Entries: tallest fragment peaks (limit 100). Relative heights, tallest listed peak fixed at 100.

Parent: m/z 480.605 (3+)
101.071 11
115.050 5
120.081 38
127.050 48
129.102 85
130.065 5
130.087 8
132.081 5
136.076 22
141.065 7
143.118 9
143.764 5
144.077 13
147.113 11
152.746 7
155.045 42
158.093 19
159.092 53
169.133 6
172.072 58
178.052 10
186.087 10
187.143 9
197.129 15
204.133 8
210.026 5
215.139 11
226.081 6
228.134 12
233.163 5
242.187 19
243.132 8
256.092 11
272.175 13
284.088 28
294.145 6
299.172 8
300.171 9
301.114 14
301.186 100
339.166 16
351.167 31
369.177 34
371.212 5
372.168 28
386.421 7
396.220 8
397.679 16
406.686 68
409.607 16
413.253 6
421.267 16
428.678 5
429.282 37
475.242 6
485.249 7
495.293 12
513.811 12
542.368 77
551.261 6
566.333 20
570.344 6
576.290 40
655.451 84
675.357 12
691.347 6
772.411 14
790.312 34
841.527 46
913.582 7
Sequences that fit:
1. GNELNAWILK[Carbamidomethyl]PK, probability 20%
2. GNELNAWILKPK[Carbamidomethyl], probability 5%
3. anything else, probability 75%
Localization is not certain.
Fragment annotation for the leading candidate:
129.102,y1-H2O
130.087,y1-NH3
144.077,a2
147.113,y1
155.045,b2-NH3
159.092,W immonium
172.072,b2
284.088,b3-NH3
299.172,int. LNA
301.114,b3
372.168,int. NAW
413.253,int. WIL
421.267,y6^2+
429.282,y3
485.249,int. LNAW
513.811,y8^2+
542.368,y4
570.344,y9^2+
655.451,y5
841.527,y6

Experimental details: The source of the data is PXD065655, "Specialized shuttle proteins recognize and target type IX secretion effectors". The sample originates from Flavobacterium johnsoniae. Sample details: strain: CJ1827 (streptomycin-resistant derivative of ATCC 17061); material: cell lysate; medium: Casitone Yeast Extract (CYE); extract: anti-GFP co-immunoprecipitation after DSSO cross-linking. Digestion of the proteins employed trypsin. Mass spectrometer used: Q Exactive Plus. Multiply charged fragments may be listed at their singly charged m/z, since the data were charge-deconvoluted.